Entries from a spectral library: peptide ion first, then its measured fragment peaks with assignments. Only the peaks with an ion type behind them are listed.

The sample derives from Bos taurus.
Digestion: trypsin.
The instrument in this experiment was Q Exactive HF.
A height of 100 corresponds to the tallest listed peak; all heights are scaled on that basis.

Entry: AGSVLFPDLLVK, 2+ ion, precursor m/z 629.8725
101.071 13 a2
120.081 100 F immonium
129.066 10 b2
129.103 26 y1-H2O
130.087 14 y1-NH3
147.113 29 y1
188.105 7 a3
198.088 23 b3-H2O
216.098 22 b3
246.180 7 y2
287.172 13 a4
297.156 27 b4-H2O
315.167 8 b4
326.171 14 internal-PDL
359.268 7 y3
410.241 16 b5-H2O
439.255 8 internal-PDLL
472.349 13 y4
538.324 8 internal-PDLLV
684.427 62 y6
831.496 59 y7
944.585 36 y8
Estimated probability: 99%

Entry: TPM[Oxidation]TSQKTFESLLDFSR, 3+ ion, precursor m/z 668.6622
175.119 46 y1
409.221 45 y3
524.244 55 y4
634.977 43 y16(3+)
637.331 100 y5
675.335 24 b12-H2O(2+)
750.418 36 y6
779.394 24 y13(2+)
829.920 33 y14(2+)
837.449 87 y7
966.483 30 y8
1214.597 38 y10
Estimated probability: 99%